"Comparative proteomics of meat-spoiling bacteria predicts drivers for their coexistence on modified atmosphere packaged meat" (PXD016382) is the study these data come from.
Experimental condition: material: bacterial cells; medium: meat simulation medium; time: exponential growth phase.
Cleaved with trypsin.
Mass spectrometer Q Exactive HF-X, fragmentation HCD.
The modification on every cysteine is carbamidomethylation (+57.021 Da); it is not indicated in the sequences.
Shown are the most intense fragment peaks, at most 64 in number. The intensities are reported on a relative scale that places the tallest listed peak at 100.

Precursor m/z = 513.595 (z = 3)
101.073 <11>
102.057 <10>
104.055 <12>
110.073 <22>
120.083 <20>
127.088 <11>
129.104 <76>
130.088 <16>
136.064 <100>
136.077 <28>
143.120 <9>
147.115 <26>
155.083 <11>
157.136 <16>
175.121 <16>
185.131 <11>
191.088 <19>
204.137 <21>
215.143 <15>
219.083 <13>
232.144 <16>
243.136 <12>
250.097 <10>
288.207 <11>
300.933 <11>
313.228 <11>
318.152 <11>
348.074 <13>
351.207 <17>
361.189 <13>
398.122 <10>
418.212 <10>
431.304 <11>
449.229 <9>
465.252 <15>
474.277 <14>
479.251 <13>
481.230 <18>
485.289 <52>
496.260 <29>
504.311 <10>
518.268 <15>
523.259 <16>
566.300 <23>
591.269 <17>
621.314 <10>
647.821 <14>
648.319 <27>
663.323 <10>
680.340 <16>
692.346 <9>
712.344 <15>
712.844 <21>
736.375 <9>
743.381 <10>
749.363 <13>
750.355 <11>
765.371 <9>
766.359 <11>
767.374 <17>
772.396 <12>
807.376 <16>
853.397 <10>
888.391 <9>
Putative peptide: KLATQDDSNTNFGK 99%
Theoretical neutral mass: 1537.7372 Da; Explained intensity: 29%; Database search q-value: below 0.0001; Organism: Carnobacterium divergens; Measured neutral mass: 1537.763 Da
Peak labels:
147.115  y1
204.137  y2
351.207  y3
465.252  y4
566.300  y5
680.340  y6
767.374  y7
313.228  b3
772.396  b7
129.104  y1-H2O
130.088  y1-NH3
663.323  y6-NH3
749.363  y7-H2O
750.355  y7-NH3
101.073  immonium Q
120.083  immonium F
Likely interfering peptide: M(+15.99)ADAM(+15.99)IEGR, charge 2, m/z 513.23; its peaks: y1 175.121, b2 219.083, y2 232.144, y3 361.189, y4 474.277, y5 621.314, y6 692.346, y7 807.376